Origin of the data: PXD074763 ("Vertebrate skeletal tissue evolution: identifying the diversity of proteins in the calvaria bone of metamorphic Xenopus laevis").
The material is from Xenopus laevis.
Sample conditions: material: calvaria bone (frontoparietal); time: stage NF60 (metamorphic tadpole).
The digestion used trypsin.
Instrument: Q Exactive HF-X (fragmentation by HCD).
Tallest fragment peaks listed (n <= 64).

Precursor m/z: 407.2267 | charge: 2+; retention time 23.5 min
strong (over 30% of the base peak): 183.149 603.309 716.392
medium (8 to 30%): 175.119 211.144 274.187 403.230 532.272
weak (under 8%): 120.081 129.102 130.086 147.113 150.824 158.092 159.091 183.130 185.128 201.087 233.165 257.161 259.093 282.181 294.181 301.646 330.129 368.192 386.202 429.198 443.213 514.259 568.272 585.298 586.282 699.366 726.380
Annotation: 175.119 is y(1) +R; 274.187 is y(2) +V; 403.230 is y(3) +E; 532.272 is y(4) +E; 603.309 is y(5) +A; 716.392 is y(6) +I; 211.144 is b(2) +PI; 282.181 is b(3) +A; 158.092 is y(1)-NH3; 257.161 is y(2)-NH3; 386.202 is y(3)-NH3; 514.259 is y(4)-H2O; 585.298 is y(5)-H2O; 586.282 is y(5)-NH3; 699.366 is y(6)-NH3; 183.149 is a(2); 185.128 is int(IA); 201.087 is int(AE); 259.093 is int(EE); 330.129 is int(AEE); 429.198 is int(AEEV); 443.213 is int(IAEE)
Interpretation: PIAEEVR, very strong
Formula: C35H60N10O12; Calculated monoisotopic mass: 812.4392 Da; Matched intensity: 93%; Bond coverage: 6 of 6; Source protein: Apolipoprotein A-I precursor (apoa1.S, Q7SZA1); Residues: 159-165; Precursor neutral mass: 812.439 Da; Residues whose order the peaks leave open: none